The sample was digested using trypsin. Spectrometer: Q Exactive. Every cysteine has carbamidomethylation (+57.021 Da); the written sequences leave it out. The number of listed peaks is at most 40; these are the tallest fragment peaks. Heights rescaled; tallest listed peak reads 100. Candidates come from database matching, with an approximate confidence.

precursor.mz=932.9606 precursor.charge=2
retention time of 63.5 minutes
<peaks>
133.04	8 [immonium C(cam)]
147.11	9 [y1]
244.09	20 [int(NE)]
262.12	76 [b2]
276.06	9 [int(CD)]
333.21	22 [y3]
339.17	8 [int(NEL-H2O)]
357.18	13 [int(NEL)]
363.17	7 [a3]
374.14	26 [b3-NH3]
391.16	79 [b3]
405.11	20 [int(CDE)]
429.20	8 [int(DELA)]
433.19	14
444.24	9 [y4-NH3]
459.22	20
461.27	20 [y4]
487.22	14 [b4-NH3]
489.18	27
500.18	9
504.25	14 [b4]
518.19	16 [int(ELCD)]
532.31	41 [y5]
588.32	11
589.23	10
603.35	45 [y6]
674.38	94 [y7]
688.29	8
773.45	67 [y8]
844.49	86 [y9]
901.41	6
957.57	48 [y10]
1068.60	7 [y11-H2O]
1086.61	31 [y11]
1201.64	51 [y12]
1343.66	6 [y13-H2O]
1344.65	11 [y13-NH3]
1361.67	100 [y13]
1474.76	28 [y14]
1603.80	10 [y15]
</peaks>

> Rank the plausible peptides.
FNELCDELAVAAAQSVK, probability 99%

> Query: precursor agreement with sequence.
+1.6 ppm, based on a calculated m/z of 932.9591.

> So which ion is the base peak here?
m/z 1361.67: y13, the last 13 residues (CDELAVAAAQSVK), charge 1+.

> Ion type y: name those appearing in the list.
y1, y3, y4, y5, y6, y7, y8, y9, y10, y11, y12, y13, y14 and y15.

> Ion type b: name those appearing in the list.
b2, b3 and b4.